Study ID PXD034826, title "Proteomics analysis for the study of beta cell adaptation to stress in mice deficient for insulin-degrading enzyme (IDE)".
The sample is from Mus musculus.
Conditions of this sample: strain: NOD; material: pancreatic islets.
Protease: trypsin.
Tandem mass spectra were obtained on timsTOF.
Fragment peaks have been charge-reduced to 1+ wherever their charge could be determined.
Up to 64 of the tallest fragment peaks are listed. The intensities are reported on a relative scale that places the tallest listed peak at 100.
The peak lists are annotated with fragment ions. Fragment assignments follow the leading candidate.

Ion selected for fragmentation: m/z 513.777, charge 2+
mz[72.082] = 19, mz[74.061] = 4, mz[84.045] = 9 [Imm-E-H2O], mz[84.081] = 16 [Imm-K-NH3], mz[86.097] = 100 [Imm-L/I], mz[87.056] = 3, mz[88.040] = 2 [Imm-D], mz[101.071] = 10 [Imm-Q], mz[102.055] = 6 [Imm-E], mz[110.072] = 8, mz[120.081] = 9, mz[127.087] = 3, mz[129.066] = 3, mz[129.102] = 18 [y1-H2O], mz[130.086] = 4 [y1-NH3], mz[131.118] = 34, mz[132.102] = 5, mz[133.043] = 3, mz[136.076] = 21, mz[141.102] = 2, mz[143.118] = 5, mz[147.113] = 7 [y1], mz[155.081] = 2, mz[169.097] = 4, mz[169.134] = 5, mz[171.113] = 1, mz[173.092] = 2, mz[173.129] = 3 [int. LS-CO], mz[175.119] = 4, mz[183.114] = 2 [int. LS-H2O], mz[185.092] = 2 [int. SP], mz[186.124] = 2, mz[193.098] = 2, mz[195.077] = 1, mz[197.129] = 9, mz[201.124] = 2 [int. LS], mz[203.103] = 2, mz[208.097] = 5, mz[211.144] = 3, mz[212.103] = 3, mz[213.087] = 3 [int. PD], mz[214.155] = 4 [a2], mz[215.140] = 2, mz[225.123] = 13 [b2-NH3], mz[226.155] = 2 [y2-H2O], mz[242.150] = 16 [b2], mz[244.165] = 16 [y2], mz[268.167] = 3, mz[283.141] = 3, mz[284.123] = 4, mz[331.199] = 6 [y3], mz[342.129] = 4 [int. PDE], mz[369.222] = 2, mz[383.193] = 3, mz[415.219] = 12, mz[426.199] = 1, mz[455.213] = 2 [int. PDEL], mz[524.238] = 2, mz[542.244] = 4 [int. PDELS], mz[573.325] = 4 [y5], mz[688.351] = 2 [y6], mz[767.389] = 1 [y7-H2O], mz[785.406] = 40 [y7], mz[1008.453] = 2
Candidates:
- LQPDELSPK (99%)
Modifications: none | Formula: C45H75N11O16 | Theoretical neutral mass: 1025.5393 Da | Matched intensity: 60% | Neutral mass: 1025.539 Da | Order taken from the database: L1-Q2, E5-L6